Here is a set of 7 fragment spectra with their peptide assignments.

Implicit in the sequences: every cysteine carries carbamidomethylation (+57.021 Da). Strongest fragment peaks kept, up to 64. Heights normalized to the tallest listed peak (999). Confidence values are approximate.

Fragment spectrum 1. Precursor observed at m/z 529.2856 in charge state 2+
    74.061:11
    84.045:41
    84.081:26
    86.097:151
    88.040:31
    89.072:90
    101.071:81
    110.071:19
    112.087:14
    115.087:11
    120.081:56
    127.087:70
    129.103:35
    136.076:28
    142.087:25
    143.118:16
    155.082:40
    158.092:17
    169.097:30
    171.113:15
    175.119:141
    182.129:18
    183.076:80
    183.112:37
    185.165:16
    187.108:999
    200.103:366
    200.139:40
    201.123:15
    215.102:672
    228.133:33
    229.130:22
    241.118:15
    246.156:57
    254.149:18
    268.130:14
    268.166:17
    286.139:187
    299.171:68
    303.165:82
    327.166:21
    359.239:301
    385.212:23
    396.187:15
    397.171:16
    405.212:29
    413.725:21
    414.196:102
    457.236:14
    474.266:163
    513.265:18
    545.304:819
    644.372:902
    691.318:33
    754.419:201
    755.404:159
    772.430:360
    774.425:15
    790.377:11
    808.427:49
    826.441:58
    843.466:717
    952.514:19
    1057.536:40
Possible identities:
1. DVAQVADIAR, probability 0.99
Molecular formula: C44H76N14O16; Share of listed intensity explained: 87%
Peak identities:
Q-NH3 immonium: 84.05
L/I immonium: 86.10
a1: 88.04
Q immonium: 101.07
R-NH3 immonium: 112.09
internal VA-CO: 143.12
y1-NH3: 158.09
internal VA: 171.11
y1: 175.12
a2: 187.11
internal AQ: 200.10
internal QV-CO: 200.14
b2: 215.10
internal QV: 228.13
y2-NH3: 229.13
y2: 246.16
b3-H2O: 268.13
b3: 286.14
internal VAQ: 299.17
y3: 359.24
b4-H2O: 396.19
b4-NH3: 397.17
y8-NH3++: 413.73
b4: 414.20
y4-NH3: 457.24
y4: 474.27
b5: 513.27
y5: 545.30
y6: 644.37
y7-H2O: 754.42
y7-NH3: 755.40
y7: 772.43
y8-NH3: 826.44
y8: 843.47

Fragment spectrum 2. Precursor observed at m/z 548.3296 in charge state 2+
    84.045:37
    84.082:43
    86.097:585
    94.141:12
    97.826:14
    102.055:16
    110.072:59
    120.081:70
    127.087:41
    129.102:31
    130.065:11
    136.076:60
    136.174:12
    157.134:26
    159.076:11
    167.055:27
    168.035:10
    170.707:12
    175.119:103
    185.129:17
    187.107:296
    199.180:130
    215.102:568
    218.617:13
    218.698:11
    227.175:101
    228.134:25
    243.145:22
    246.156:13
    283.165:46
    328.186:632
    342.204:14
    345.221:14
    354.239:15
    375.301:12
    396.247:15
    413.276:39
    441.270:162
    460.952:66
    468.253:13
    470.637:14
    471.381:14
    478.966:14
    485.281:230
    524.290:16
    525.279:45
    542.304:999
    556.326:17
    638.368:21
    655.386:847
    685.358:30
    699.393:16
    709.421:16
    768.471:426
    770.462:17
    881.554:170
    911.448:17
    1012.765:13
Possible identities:
1. DVLLLGPGGVR, probability 0.99
Molecular formula: C49H86N14O14; Share of listed intensity explained: 85%; Protein: Antiactivator FleN (fleN, G3XD64)
Peak identities:
L/I immonium: 86.10
y1: 175.12
a2: 187.11
internal LL-CO: 199.18
b2: 215.10
internal LL: 227.18
y5++: 243.15
b3: 328.19
a4: 413.28
b4: 441.27
y5-NH3: 468.25
y5: 485.28
y6-NH3: 525.28
y6: 542.30
y7: 655.39
y8: 768.47
y9: 881.55

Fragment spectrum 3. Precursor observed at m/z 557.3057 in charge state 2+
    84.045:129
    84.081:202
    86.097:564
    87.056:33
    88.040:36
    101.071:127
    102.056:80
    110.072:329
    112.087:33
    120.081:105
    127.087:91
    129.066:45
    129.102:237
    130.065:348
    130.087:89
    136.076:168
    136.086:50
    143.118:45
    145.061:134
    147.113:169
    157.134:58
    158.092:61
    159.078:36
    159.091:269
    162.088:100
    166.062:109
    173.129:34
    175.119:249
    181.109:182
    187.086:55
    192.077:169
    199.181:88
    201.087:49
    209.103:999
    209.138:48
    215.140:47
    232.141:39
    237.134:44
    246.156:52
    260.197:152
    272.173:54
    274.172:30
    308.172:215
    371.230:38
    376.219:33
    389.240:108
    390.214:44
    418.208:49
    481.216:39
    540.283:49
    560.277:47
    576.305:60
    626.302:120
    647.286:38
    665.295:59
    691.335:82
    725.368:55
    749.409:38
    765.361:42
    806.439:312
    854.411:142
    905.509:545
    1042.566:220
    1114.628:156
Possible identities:
1. AHVGNFVELK, probability 0.99
Molecular formula: C51H80N14O14; Share of listed intensity explained: 61%; Protein: Bifunctional protein GlmU (glmU, Q9HT22)
Peak identities:
E-H2O immonium: 84.05
K-NH3 immonium: 84.08
L/I immonium: 86.10
N immonium: 87.06
E immonium: 102.06
H immonium: 110.07
F immonium: 120.08
y1-H2O: 129.10
y1-NH3: 130.09
y1: 147.11
a2: 181.11
b2: 209.10
internal HV-CO: 209.14
internal HV: 237.13
y2: 260.20
b3: 308.17
y3-H2O: 371.23
y3: 389.24
internal VGNF: 418.21
b6: 626.30
b7: 725.37
y7: 806.44
b8: 854.41
y8: 905.51
y9: 1042.57

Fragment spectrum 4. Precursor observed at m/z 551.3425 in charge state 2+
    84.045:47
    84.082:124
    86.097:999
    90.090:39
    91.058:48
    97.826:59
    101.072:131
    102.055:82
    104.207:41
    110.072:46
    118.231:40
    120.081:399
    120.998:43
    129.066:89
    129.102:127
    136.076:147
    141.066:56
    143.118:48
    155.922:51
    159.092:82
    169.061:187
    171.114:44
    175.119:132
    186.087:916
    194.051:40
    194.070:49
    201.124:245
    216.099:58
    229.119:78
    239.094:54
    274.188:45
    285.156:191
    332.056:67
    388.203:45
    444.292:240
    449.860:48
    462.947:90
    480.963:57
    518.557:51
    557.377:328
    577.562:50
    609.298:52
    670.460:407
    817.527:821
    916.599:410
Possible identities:
1. GQVFLLGLVR, probability 0.99
Molecular formula: C52H88N14O12; Share of listed intensity explained: 72%; Protein: Pyochelin synthetase PchE (pchE, G3XCV2)
Peak identities:
Q-NH3 immonium: 84.05
L/I immonium: 86.10
Q immonium: 101.07
F immonium: 120.08
internal LG-CO: 143.12
b2-NH3: 169.06
internal LG: 171.11
y1: 175.12
b2: 186.09
y2: 274.19
b3: 285.16
y4: 444.29
y5: 557.38
y6: 670.46
y7: 817.53
y8: 916.60

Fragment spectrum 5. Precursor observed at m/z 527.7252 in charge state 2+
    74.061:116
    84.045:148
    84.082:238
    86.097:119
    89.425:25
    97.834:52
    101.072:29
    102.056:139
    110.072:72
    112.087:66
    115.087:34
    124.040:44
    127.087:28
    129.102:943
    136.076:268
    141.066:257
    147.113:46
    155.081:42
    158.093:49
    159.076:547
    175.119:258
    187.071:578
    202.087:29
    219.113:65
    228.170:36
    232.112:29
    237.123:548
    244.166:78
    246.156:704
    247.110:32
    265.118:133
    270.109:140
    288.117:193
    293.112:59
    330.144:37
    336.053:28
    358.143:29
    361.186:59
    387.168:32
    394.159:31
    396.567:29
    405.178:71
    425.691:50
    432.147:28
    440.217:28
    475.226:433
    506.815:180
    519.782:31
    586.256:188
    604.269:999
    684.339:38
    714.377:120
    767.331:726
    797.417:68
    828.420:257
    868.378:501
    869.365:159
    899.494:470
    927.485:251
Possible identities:
1. GETYENDAR, probability 0.99
Molecular formula: C42H63N13O19; Share of listed intensity explained: 63%; Protein: Arginine/ornithine antiporter (arcD, P18275)
Peak identities:
T immonium: 74.06
E-H2O immonium: 84.05
E immonium: 102.06
R-NH3 immonium: 112.09
Y immonium: 136.08
y1-NH3: 158.09
a2: 159.08
y1: 175.12
b2: 187.07
internal TY-CO: 237.12
y2: 246.16
internal TY-H2O: 247.11
internal TY: 265.12
b3-H2O: 270.11
b3: 288.12
internal YE: 293.11
y3: 361.19
internal ETY: 394.16
y7-H2O++: 425.69
y4: 475.23
y5-H2O: 586.26
y5: 604.27
y6: 767.33
y7: 868.38

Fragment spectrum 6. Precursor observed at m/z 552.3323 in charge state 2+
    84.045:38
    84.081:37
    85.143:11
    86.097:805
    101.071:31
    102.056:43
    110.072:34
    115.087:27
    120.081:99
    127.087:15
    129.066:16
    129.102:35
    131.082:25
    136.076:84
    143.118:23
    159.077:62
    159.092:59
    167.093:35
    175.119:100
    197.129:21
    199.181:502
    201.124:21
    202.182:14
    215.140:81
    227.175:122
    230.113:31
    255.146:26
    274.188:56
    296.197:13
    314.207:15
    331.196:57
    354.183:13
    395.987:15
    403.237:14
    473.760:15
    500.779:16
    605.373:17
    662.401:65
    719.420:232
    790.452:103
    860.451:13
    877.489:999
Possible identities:
1. LISAGGGIFLR, probability 0.99
Molecular formula: C51H86N14O13; Share of listed intensity explained: 80%; Protein: NAD-specific glutamate dehydrogenase (gdhB, Q9HZE0)
Peak identities:
L/I immonium: 86.10
internal AG-CO: 101.07
F immonium: 120.08
internal AG: 129.07
internal SA-CO: 131.08
internal SA: 159.08
y1: 175.12
a2: 199.18
internal IS: 201.12
b2: 227.18
b3-H2O: 296.20
b3: 314.21
y5: 605.37
y6: 662.40
y7: 719.42
y8: 790.45
y9: 877.49

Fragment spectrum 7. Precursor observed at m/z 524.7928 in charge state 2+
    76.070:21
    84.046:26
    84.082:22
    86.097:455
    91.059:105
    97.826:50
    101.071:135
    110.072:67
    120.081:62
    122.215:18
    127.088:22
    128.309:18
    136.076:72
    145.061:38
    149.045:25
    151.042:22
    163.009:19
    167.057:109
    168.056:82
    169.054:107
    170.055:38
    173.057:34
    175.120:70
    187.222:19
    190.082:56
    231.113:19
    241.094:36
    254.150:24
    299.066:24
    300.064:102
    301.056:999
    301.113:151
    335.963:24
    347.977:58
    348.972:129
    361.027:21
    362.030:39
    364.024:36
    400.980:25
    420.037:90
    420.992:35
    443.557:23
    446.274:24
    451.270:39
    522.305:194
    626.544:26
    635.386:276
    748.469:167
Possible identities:
1. DGQLLAYLR, probability 0.99
Molecular formula: C47H77N13O14; Share of listed intensity explained: 39%
Peak identities:
Q-NH3 immonium: 84.05
L/I immonium: 86.10
Q immonium: 101.07
Y immonium: 136.08
a2: 145.06
b2: 173.06
y1: 175.12
b3: 301.11
y3: 451.27
y4: 522.31
y5: 635.39
y6: 748.47

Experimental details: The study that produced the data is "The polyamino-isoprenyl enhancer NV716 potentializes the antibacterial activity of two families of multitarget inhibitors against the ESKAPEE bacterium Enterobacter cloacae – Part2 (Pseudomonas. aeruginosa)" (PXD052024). The sample was prepared from Pseudomonas aeruginosa BWHPSA046. The protease used was trypsin. Data acquired on Q Exactive Plus. Fragment m/z values are singly charged equivalents where a charge could be assigned, and as recorded otherwise.